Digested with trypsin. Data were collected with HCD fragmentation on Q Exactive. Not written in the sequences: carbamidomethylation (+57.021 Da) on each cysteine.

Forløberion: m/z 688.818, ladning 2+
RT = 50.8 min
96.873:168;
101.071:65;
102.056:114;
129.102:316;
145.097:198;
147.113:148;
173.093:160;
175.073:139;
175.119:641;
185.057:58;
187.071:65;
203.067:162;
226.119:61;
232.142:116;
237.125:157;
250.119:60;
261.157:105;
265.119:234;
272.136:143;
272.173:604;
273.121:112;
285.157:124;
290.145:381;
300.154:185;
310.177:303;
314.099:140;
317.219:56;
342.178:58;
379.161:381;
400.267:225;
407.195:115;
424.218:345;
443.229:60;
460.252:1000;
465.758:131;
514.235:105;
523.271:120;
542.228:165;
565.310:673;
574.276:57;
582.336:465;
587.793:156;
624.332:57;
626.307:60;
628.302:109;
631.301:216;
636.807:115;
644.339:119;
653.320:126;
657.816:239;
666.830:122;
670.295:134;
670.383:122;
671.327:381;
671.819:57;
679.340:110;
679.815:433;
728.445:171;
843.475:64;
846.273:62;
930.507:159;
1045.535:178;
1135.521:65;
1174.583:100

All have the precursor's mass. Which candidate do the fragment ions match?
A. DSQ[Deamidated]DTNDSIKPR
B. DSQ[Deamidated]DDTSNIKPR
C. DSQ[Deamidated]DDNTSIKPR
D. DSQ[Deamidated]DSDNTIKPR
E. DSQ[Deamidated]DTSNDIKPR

D, i.e. DSQ[Deamidated]DSDNTIKPR.

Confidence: 99%
Explained peaks: 175.119 [y1] | 272.173 [y2] | 400.267 [y3] | 728.445 [y6] | 843.475 [y7] | 930.507 [y8] | 465.758 [y8(2+)] | 1045.535 [y9] | 523.271 [y9(2+)] | 1174.583 [y10] | 587.793 [y10(2+)] | 631.301 [y11(2+)] | 203.067 [b2] | 185.057 [b2-18] | 314.099 [b3-18] | 846.273 [b8-18] | 175.073 [a2] | 679.815 [precursor-18(2+)]